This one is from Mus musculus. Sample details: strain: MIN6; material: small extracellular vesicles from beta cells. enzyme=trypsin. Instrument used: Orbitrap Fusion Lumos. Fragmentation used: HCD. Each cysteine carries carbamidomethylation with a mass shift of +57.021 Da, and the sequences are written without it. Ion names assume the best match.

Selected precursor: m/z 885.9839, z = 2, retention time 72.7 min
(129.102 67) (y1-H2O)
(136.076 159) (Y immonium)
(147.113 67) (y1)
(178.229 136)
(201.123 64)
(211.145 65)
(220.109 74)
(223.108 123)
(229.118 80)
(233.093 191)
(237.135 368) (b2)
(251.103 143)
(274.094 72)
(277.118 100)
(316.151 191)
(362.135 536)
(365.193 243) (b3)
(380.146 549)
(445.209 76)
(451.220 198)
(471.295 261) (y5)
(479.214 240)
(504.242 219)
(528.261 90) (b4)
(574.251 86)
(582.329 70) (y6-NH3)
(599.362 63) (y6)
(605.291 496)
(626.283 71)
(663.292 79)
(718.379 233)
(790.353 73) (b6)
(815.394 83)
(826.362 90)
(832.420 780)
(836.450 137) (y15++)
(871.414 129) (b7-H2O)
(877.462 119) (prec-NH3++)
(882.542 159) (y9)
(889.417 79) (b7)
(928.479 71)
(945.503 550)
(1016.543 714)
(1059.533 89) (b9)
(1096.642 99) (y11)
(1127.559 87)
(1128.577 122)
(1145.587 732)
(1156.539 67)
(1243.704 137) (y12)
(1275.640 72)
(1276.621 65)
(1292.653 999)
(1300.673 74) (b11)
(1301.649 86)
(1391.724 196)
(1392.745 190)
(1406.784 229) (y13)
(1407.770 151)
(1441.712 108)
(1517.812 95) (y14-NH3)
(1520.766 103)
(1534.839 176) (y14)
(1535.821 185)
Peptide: VHQYFN[Deamidated]VGLIQPGAVK
Assignment confidence: 99%
Also possible: none found
Modified residues: deamidation on N6 | Calculated mass: 1769.9465 Da | Precursor error: +3.8 ppm | Explained intensity: 24% | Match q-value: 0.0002 | Precursor neutral mass: 1769.953 Da | Order not shown by the fragments: G8-L9, P12-V15